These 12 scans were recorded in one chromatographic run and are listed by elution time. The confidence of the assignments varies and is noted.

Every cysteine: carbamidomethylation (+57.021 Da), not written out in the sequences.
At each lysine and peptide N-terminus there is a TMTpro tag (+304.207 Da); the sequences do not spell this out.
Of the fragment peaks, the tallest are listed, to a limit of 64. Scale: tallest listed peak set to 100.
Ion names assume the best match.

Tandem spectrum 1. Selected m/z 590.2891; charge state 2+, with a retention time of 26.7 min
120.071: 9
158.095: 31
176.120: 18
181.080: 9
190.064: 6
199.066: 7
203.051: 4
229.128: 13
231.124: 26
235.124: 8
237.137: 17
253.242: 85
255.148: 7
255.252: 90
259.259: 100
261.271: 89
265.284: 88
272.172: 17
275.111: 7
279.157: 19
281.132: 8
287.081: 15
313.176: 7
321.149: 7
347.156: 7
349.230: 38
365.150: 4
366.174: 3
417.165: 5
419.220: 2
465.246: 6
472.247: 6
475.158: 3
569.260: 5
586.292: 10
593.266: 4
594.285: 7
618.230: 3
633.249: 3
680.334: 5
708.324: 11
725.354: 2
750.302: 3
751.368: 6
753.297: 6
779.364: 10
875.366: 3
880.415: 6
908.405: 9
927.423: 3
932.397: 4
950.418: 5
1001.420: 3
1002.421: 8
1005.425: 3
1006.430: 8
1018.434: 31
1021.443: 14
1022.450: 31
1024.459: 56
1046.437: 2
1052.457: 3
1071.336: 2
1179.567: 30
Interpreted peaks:
y1-NH3	158.095
p	1179.567
y2	272.172
b3	708.324
y5	586.292
b4	779.364
b5	908.405
y2-NH3	255.148
b2	594.285
y4	472.247
a4	751.368
a5	880.415
b1	465.246
a3	680.334
y5-NH3	569.260
Match: CENAEPR
Confidence in the match: highly likely
Competing matches: none
Precursor error: -3.2 ppm | Precursor neutral mass: 1178.564 Da | Residues the ladder does not order: P6-R7

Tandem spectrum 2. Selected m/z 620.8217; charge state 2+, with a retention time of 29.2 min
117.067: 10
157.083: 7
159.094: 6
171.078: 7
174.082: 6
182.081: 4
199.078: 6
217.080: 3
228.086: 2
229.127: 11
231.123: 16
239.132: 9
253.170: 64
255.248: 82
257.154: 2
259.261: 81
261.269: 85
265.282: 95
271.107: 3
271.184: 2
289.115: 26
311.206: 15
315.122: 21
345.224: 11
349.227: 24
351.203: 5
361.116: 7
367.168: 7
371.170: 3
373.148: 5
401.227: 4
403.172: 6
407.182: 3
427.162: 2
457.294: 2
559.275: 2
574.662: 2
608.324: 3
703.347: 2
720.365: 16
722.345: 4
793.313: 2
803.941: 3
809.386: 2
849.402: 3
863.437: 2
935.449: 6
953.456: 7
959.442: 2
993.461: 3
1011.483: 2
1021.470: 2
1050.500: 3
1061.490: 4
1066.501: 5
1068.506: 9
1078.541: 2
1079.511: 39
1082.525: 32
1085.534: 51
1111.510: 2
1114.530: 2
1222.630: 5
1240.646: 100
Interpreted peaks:
p	1240.646
y8	720.365
b8	953.456
b8-H2O	935.449
b3	608.324
y9	849.402
b6	809.386
y6-NH3	559.275
y8-NH3	703.347
Match: SESGGSGSLR
Confidence in the match: highly likely
Competing matches: none
Precursor error: -7.4 ppm | Precursor neutral mass: 1239.629 Da | Residues the ladder does not order: G4-S6, G7-S8, L9-R10

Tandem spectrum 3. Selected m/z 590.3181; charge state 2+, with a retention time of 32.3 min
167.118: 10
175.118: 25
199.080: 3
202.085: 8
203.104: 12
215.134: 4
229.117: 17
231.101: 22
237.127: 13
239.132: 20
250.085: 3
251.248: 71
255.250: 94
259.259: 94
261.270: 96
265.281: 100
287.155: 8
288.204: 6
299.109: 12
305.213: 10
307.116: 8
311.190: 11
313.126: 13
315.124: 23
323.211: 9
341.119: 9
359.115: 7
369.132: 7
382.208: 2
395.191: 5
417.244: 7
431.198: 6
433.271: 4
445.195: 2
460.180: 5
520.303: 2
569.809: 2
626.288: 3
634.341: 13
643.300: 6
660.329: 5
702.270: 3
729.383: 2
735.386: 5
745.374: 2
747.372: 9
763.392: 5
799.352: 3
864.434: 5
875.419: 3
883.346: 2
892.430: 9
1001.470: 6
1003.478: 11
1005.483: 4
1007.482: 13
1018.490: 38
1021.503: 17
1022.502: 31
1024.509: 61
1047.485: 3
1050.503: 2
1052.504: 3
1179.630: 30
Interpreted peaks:
p	1179.630
y1	175.118
b3	634.341
cleaved tag	305.213
b5	892.430
y3	417.244
y5-NH3	643.300
y2	288.204
b4	763.392
y5	660.329
a5	864.434
b1	433.271
b4-H2O	745.374
b2	520.303
Match: QSNEELR
Confidence in the match: highly likely
Competing matches: none
Precursor error: +0.0 ppm | Precursor neutral mass: 1178.622 Da | Residues the ladder does not order: none

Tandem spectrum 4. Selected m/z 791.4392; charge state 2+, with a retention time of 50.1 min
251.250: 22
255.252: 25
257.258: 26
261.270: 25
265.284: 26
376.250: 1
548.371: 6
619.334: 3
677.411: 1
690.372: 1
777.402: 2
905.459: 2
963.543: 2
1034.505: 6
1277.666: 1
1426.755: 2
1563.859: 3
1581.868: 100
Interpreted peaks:
p	1581.868
y2	548.371
b8	1034.505
b4	619.334
b7	905.459
y6	963.543
b6	777.402
y3	677.411
b1	376.250
b5	690.372
Match: AAGDASQEPK
Confidence in the match: highly likely
Competing matches: none
Precursor error: -1.1 ppm | Precursor neutral mass: 1580.864 Da | Residues the ladder does not order: A2-D4, P9-K10

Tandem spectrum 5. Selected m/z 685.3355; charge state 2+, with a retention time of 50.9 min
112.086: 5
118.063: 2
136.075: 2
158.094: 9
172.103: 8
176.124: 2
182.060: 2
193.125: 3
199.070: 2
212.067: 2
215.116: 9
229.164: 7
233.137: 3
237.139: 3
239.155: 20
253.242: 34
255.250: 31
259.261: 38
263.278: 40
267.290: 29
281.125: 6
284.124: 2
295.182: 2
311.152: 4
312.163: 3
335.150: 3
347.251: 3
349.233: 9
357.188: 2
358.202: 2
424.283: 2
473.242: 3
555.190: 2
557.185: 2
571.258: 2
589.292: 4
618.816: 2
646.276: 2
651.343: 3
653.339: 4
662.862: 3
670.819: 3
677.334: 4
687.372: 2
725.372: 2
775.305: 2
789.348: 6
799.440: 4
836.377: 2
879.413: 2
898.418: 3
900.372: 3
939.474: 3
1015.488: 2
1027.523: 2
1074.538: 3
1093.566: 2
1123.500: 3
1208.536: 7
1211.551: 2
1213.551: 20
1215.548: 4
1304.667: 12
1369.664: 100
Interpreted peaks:
p	1369.664
y2-NH3	215.116
y1-NH3	158.094
y9	789.348
R-NH3 immonium	112.086
y5	473.242
y3-NH3	312.163
y10-H2O	900.372
b6-H2O	879.413
y6-NH3	571.258
b4	725.372
a1	424.283
Match: FESGGDGSPGR
Confidence in the match: highly likely
Competing matches: none
Precursor error: -2.2 ppm | Protein match: SZT2 subunit of KICSTOR complex (Szt2, A0A8C2N615) | Residues: 2636-2646 | Precursor neutral mass: 1368.656 Da | Residues the ladder does not order: F1-E2, S3-G4, G5-D6, G7-R11

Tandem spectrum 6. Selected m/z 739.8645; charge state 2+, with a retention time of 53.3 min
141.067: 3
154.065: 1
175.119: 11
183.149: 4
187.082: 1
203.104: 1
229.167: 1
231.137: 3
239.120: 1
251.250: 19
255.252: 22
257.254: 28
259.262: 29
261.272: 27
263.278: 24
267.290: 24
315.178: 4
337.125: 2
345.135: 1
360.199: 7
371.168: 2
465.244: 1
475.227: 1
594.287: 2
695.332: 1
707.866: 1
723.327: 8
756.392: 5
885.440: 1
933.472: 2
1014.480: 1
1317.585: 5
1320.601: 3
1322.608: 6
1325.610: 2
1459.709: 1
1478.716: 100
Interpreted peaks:
p	1478.716
y1	175.119
b3	723.327
y3	360.199
y7	756.392
b2	594.287
b5	933.472
y9	1014.480
y4	475.227
a3	695.332
b1	465.244
y8	885.440
Match: CEEPLADGQR
Confidence in the match: highly likely
Competing matches: none
Precursor error: -0.8 ppm | Precursor neutral mass: 1477.714 Da | Residues the ladder does not order: P4-L5, G8-Q9

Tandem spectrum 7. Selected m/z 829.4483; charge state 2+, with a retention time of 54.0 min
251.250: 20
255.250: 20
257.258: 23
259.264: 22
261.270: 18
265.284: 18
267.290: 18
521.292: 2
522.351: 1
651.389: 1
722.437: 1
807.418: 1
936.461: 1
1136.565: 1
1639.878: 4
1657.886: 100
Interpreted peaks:
p	1657.886
b2	521.292
y2	522.351
y4	722.437
b5	807.418
b6	936.461
y3	651.389
Match: TDASQEAEAK
Confidence in the match: highly likely
Competing matches: none
Precursor error: +0.3 ppm | Precursor neutral mass: 1656.882 Da | Residues the ladder does not order: T1-D2, A3-Q5, A9-K10

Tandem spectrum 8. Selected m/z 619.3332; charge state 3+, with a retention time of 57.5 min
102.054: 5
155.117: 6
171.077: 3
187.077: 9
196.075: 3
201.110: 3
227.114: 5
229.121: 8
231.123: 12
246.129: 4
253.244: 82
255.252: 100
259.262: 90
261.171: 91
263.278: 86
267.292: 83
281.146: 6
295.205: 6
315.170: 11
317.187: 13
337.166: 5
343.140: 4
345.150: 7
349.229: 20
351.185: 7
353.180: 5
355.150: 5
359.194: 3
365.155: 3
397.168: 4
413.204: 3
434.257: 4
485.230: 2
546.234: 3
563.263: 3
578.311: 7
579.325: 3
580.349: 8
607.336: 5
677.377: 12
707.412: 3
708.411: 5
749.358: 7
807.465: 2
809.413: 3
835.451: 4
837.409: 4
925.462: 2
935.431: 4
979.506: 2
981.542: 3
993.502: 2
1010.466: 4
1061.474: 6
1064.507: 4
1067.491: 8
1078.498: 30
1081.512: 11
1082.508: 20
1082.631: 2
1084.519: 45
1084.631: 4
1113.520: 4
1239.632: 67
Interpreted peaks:
E immonium	102.054
y3	708.411
b3	607.336
b5	835.451
Match: SQSVEPESQEK
Confidence in the match: highly likely
Competing matches: none
Precursor error: -2.3 ppm | Precursor neutral mass: 1854.978 Da | Residues the ladder does not order: S1-S3, V4-E5, P6-S8, Q9-K11

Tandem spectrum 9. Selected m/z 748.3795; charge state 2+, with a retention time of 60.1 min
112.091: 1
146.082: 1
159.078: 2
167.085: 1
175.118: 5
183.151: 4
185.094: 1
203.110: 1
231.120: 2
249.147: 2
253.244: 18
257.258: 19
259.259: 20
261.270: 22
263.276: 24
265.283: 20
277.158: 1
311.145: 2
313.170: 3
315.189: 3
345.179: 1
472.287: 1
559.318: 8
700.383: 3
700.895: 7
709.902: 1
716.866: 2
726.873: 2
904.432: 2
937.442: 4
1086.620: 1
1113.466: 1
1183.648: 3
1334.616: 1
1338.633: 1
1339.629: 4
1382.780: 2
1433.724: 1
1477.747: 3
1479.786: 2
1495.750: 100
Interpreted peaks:
p	1495.750
y5	559.318
y1	175.118
b6	937.442
y8	904.432
y4	472.287
Match: TADETDSPLSR
Confidence in the match: highly likely
Competing matches: none
Precursor error: -2.8 ppm | Protein match: Dixin (Dixdc1, A0A9J7JKI6) | Residues: 283-293 | Precursor neutral mass: 1494.744 Da | Residues the ladder does not order: T1-D3, E4-D6, P8-S10

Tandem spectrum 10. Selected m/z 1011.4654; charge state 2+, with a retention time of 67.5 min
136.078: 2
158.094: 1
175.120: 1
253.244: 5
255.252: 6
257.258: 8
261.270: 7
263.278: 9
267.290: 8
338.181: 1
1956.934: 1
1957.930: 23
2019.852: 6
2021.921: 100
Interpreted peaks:
p	2021.921
Y immonium	136.078
y1	175.120
y2	338.181
y1-NH3	158.094
Match: QVSSECQGEM(ox)LDYR
Confidence in the match: about even
Competing matches: none
Precursor neutral mass: 2020.916 Da

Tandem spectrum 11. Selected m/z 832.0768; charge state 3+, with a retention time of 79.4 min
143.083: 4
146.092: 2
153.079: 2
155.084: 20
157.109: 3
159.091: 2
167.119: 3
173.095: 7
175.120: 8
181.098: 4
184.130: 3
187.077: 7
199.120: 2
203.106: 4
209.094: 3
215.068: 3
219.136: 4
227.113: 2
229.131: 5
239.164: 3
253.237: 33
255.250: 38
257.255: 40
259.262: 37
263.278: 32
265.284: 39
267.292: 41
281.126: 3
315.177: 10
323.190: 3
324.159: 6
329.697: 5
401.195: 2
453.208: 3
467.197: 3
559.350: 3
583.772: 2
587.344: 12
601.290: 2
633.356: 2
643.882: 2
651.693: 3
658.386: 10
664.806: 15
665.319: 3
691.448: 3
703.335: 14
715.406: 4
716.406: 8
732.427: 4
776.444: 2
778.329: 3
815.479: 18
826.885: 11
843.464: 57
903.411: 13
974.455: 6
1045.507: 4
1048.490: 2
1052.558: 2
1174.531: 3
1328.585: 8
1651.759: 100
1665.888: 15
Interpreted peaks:
y17	1651.759
b7	843.464
y14(2+)	664.806
y7	703.335
y9	903.411
b4	587.344
b5	658.386
y1	175.120
y10	974.455
y2-NH3	229.131
b6	715.406
y11	1045.507
y12	1174.531
a4	559.350
y1-H2O	157.109
Match: GPGAAGQPPEPGEAAAEGAAEEAR
Confidence in the match: highly likely
Competing matches: none
Precursor error: +1.2 ppm | Protein match: Golgi resident protein GCP60 (A0A8C2LIF3) | Residues: 47-70 | Precursor neutral mass: 2493.209 Da | Residues the ladder does not order: G1-A4, P8-E10, P11-G12, A16-E17, G18-A23

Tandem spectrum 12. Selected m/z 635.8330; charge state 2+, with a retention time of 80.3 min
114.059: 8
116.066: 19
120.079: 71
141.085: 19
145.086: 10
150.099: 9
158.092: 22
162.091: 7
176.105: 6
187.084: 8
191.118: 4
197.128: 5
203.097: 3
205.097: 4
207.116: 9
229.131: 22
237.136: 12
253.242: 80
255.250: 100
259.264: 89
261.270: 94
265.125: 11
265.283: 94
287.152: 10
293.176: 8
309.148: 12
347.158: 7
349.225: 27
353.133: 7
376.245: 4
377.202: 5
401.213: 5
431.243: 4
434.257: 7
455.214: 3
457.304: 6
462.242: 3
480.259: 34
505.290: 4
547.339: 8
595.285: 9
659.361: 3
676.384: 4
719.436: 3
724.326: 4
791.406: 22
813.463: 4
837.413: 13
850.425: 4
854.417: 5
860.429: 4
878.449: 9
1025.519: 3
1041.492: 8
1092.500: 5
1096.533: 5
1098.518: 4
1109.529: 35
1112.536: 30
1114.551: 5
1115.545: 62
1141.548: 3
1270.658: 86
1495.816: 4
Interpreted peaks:
p	1270.658
F immonium	120.079
y4	480.259
y1-NH3	158.092
y2-NH3	229.131
b4	791.406
y7	837.413
b5	878.449
y5	595.285
b2	547.339
b1	434.257
b7	1096.533
b5-H2O	860.429
y6	724.326
b3	676.384
b6	1025.519
y4-H2O	462.242
Match: ELEDSFAR
Confidence in the match: almost certain
Competing matches: none
Precursor error: -0.9 ppm | Precursor neutral mass: 1269.651 Da | Residues the ladder does not order: none

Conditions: The biological source of the sample is Cricetulus griseus. The sample: run type: fraction series; strain: CHO-K1 GS; material: cells; extract: tryptic peptides, high pH reversed-phase fraction; fraction: fraction 1. Protease for the digest: trypsin. What were the spectra measured on? timsTOF Pro.